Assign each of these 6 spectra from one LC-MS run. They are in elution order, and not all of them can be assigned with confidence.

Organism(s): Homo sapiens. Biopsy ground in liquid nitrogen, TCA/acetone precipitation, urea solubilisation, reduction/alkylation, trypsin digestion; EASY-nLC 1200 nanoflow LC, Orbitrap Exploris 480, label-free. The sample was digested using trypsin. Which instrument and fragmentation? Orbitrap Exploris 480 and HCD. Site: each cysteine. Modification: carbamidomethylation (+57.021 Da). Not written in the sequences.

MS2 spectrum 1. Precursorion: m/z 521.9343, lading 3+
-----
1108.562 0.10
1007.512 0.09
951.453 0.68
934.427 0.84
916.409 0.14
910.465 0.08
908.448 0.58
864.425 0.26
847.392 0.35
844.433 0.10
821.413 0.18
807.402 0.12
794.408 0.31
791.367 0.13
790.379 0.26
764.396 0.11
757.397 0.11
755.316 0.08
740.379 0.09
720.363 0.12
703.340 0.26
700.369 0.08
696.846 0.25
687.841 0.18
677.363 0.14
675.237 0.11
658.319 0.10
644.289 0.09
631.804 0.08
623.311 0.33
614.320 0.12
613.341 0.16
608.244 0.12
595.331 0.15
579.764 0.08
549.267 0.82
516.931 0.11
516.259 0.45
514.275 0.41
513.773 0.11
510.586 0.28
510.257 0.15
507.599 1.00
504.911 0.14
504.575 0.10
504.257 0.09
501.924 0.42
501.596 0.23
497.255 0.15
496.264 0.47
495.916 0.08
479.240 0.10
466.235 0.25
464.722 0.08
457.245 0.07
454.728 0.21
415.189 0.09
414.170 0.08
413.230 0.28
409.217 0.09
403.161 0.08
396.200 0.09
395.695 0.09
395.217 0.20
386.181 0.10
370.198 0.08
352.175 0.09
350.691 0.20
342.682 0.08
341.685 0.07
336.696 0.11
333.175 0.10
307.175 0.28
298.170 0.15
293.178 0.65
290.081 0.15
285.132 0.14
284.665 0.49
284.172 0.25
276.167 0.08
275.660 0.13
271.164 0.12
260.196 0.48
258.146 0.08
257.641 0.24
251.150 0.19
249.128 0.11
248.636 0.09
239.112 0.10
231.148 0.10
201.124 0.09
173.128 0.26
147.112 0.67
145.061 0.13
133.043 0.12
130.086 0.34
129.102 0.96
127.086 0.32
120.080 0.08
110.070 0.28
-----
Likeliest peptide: KFHTVSGSK[Carbamyl]CEIK
Confidence in the match: strong
Monoisotopic mass: 1562.7875 Da; Precursor mass error: -4.1 ppm; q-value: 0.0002; Source protein: Heterogeneous nuclear ribonucleoprotein A/B (HNRNPAB, Q99729); Residues: 215-227
Interpreted peaks: 147.11 y(1) +K; 260.20 y(2) +I; 549.27 y(4) +CE; 720.36 y(5) +K[Carbamyl]; 807.40 y(6) +S; 864.43 y(7) +G; 951.45 y(8) +S; 479.24 y(12)(3+); 276.17 b(2) +KF; 413.23 b(3) +H; 514.28 b(4) +T; 257.64 b(4)(2+); 613.34 b(5) +V; 307.18 b(5)(2+); 700.37 b(6) +S; 350.69 b(6)(2+); 757.40 b(7) +G; 844.43 b(8) +S; 129.10 y(1)-H2O; 130.09 y(1)-NH3; 703.34 y(5)-NH3; 352.18 y(5)-NH3(2+); 790.38 y(6)-NH3; 395.70 y(6)-NH3(2+); 847.39 y(7)-NH3; 934.43 y(8)-NH3; 395.22 b(3)-H2O; 396.20 b(3)-NH3; 496.26 b(4)-H2O; 497.26 b(4)-NH3; 248.64 b(4)-H2O(2+); 249.13 b(4)-NH3(2+); 595.33 b(5)-H2O; 298.17 b(5)-H2O(2+); 341.69 b(6)-H2O(2+); 740.38 b(7)-NH3; 370.20 b(7)-H2O(2+); 579.76 b(10)-NH3(2+); 644.29 b(11)-NH3(2+); 516.26 prec-NH3(3+); 145.06 internal SG; 173.13 internal TV-CO; 201.12 internal TV; 239.11 internal HT; 285.13 internal FH; 290.08 internal CE; 386.18 internal FHT; 403.16 internal CEI; 110.07 immonium H; 120.08 immonium F; 133.04 immonium C(cam)

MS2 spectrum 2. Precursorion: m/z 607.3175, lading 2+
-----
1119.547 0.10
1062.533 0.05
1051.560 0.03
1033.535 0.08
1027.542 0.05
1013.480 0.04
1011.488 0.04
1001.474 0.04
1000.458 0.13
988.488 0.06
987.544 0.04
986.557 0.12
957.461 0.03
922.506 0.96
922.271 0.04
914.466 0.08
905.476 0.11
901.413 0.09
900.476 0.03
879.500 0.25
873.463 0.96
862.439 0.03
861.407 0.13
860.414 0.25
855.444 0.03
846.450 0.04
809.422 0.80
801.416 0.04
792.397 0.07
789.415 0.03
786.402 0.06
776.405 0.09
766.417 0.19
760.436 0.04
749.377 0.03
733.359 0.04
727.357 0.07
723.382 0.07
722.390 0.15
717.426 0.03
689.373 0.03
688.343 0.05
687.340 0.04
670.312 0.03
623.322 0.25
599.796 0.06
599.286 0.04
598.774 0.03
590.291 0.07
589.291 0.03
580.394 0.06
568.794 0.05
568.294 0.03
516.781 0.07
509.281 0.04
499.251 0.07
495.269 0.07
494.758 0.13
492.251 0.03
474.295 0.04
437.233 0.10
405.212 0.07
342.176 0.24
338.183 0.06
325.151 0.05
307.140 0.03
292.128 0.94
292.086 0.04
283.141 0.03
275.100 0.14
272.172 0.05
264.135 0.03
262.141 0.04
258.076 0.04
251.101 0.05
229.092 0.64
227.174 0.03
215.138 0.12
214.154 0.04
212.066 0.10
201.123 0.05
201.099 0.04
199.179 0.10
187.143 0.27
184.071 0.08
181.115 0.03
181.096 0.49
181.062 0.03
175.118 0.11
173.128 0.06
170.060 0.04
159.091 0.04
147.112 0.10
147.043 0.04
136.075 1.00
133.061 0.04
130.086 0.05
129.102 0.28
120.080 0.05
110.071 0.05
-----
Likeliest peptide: YQISVNK[Carbamyl]YR
Confidence in the match: strong
Monoisotopic mass: 1212.6251 Da; Precursor mass error: -3.8 ppm; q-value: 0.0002; Source protein: Fibrinogen beta chain (FGB, P02675); Residues: 368-376
Interpreted peaks: 175.12 y(1) +R; 338.18 y(2) +Y; 509.28 y(3) +K[Carbamyl]; 623.32 y(4) +N; 722.39 y(5) +V; 809.42 y(6) +S; 922.51 y(7) +I; 292.13 b(2) +YQ; 405.21 b(3) +I; 792.40 y(6)-NH3; 905.48 y(7)-NH3; 1033.54 y(8)-NH3; 516.78 y(8)-H2O(2+); 275.10 b(2)-NH3; 687.34 b(6)-H2O; 264.14 a(2); 136.08 immonium Y

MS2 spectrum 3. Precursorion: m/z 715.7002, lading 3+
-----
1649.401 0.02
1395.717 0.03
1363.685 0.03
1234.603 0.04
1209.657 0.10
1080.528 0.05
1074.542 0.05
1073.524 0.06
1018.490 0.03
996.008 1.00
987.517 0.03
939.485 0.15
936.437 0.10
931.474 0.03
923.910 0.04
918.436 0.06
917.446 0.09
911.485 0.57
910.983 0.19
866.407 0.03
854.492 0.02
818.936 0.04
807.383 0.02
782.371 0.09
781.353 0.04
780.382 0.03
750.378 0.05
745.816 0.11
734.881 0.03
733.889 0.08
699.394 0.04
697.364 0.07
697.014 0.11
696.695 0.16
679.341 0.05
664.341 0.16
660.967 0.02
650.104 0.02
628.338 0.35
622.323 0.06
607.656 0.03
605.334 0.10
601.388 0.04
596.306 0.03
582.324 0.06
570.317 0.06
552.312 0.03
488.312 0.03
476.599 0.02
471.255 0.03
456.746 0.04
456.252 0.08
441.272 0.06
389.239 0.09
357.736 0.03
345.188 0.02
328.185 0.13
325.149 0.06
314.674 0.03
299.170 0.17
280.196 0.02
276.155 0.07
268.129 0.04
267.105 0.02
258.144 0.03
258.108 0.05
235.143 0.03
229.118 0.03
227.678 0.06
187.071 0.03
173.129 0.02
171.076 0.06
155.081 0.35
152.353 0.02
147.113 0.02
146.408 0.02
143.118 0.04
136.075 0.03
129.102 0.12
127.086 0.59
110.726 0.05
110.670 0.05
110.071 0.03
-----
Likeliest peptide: GPP[Oxidation]GPSGLAGEP[Oxidation]GKP[Oxidation]GIP[Oxidation]GLP[Oxidation]GR
Confidence in the match: weak
Interpreted peaks: 345.19 y(3) +P[Oxidation]GR; 628.34 y(6) +P[Oxidation]GL; 314.67 y(6)(2+); 911.49 y(9) +P[Oxidation]GI; 456.25 y(9)(2+); 1209.66 y(12) +P[Oxidation]GK; 605.33 y(12)(2+); 1395.72 y(14) +GE; 733.89 y(15)(2+) +A; 818.94 y(17)(2+) +GL; 910.98 y(19)(2+) +PS; 939.49 y(20)(2+) +G; 996.01 y(21)(2+) +P[Oxidation]; 664.34 y(21)(3+); 696.70 y(22)(3+) +P; 155.08 b(2) +GP; 268.13 b(3) +P[Oxidation]; 325.15 b(4) +G; 679.34 b(8); 750.38 b(9) +A; 936.44 b(11) +GE; 1234.60 b(14) +P[Oxidation]GK; 918.44 b(11)-H2O; 807.38 b(18)-NH3(2+); 127.09 a(2); 171.08 internal P[Oxidation]G; 187.07 internal GE; 258.11 internal AGE; 258.14 internal SGL; 299.17 internal P[Oxidation]GK; 582.32 internal P[Oxidation]GKP[Oxidation]GI

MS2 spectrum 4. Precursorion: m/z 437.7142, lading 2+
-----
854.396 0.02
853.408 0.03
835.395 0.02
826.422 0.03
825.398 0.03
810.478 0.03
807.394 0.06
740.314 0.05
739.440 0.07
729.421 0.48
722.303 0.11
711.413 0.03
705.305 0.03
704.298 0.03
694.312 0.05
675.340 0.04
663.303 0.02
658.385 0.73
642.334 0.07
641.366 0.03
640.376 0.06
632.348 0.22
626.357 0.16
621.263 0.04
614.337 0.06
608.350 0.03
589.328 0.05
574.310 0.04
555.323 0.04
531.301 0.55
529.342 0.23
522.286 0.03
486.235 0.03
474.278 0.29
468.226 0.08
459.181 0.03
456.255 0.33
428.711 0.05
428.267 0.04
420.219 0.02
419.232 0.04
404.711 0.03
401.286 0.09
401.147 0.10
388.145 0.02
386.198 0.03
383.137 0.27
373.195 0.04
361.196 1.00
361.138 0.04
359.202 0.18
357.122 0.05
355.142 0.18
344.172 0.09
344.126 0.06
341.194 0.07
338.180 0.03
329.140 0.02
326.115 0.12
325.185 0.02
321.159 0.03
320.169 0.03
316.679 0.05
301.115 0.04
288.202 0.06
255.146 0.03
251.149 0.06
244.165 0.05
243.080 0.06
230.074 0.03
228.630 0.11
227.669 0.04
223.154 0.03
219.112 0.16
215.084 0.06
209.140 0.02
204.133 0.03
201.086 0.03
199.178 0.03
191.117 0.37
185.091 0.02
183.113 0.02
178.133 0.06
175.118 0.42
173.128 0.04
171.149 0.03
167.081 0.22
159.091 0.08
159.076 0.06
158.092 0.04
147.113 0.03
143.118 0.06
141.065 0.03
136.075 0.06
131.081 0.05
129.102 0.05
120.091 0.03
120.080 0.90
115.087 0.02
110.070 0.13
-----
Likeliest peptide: [Glu->pyro-Glu]-EMTGIWR
Confidence in the match: moderate
Other possibilities: [Glu->pyro-Glu]-EMTGLWR [very weak]
The I/L forms fit the peaks equally well.
Interpreted peaks (first sequence): 175.12 y(1) +R; 361.20 y(2) +W; 474.28 y(3) +I; 531.30 y(4) +G; 632.35 y(5) +T; 316.68 y(5)(2+); 243.08 b(2) +[Glu->pyro-Glu]-EM; 344.13 b(3) +T; 401.15 b(4) +G; 158.09 y(1)-NH3; 344.17 y(2)-NH3; 614.34 y(5)-H2O; 373.20 y(6)-H2O(2+); 326.12 b(3)-H2O; 383.14 b(4)-H2O; 215.08 a(2); 428.71 prec-H2O(2+); 159.09 immonium W

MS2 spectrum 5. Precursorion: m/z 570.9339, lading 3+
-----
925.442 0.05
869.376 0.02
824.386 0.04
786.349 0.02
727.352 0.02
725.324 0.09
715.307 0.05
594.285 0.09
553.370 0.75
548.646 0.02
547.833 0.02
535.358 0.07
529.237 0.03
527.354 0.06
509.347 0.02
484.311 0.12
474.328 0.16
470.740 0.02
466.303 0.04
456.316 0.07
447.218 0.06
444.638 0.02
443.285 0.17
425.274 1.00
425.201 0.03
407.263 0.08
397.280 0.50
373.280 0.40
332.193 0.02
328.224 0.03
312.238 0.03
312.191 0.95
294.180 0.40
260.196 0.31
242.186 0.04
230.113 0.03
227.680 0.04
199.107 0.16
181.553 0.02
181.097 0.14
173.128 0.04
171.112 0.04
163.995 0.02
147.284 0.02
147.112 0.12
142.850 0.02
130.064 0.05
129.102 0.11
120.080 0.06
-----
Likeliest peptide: KGNDNWATVMFN[Deamidated]GQK
Confidence in the match: strong
Monoisotopic mass: 1709.7832 Da; Precursor mass error: -1.9 ppm; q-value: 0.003; Source protein: Neutrophil cytosol factor 2 (NCF2, P19878); Residues: 272-286
Interpreted peaks: 147.11 y(1) +K; 332.19 y(3) +GQ; 447.22 y(4) +N[Deamidated]; 594.29 y(5) +F; 725.32 y(6) +M; 824.39 y(7) +V; 925.44 y(8) +T; 529.24 b(5); 715.31 b(6) +W; 786.35 b(7) +A; 129.10 y(1)-H2O; 120.08 immonium F

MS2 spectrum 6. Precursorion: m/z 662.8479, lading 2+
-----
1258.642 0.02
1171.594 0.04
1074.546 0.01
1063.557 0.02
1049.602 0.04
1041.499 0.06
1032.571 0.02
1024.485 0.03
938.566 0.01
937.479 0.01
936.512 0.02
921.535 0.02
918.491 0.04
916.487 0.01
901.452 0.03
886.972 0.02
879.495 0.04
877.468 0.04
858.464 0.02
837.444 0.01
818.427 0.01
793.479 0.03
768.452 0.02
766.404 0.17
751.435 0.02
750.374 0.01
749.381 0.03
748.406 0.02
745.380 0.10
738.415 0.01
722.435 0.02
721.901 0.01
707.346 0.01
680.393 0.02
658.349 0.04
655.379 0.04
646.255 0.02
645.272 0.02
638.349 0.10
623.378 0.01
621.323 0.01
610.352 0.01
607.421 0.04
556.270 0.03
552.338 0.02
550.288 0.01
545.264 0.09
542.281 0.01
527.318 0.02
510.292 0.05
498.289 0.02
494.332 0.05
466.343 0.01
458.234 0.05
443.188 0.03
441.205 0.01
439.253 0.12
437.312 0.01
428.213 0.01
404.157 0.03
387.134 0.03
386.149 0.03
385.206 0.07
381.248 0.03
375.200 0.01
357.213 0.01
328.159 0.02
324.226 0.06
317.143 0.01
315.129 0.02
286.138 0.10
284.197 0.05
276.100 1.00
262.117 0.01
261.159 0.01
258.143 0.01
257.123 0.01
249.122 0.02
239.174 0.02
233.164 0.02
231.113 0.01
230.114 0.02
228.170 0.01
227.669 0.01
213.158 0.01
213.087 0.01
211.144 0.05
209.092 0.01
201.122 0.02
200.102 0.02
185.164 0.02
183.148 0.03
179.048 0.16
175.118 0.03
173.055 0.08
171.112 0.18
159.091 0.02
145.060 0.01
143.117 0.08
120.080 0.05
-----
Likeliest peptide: AVLPLLDAQQPC
Confidence in the match: very strong
Monoisotopic mass: 1323.6857 Da; Precursor mass error: -3.3 ppm; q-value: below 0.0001; Source protein: Twinfilin-2 (TWF2, Q6IBS0); Residues: 56-67
Interpreted peaks: 179.05 y(1) +C; 276.10 y(2) +P; 404.16 y(3) +Q; 1041.50 y(9); 171.11 b(2) +AV; 284.20 b(3) +L; 381.25 b(4) +P; 494.33 b(5) +L; 607.42 b(6) +L; 722.44 b(7) +D; 793.48 b(8) +A; 921.54 b(9) +Q; 1049.60 b(10) +Q; 386.15 y(3)-H2O; 387.13 y(3)-NH3; 1032.57 b(10)-NH3; 143.12 a(2); 183.15 internal LP-CO; 185.16 internal VL-CO; 200.10 internal AQ; 211.14 internal LP; 213.16 internal VL; 257.12 internal QQ; 315.13 internal DAQ; 324.23 internal LPL; 328.16 internal AQQ; 428.21 internal LDAQ; 437.31 internal LPLL; 439.25 internal PLLD; 443.19 internal DAQQ; 510.29 internal PLLDA; 638.35 internal PLLDAQ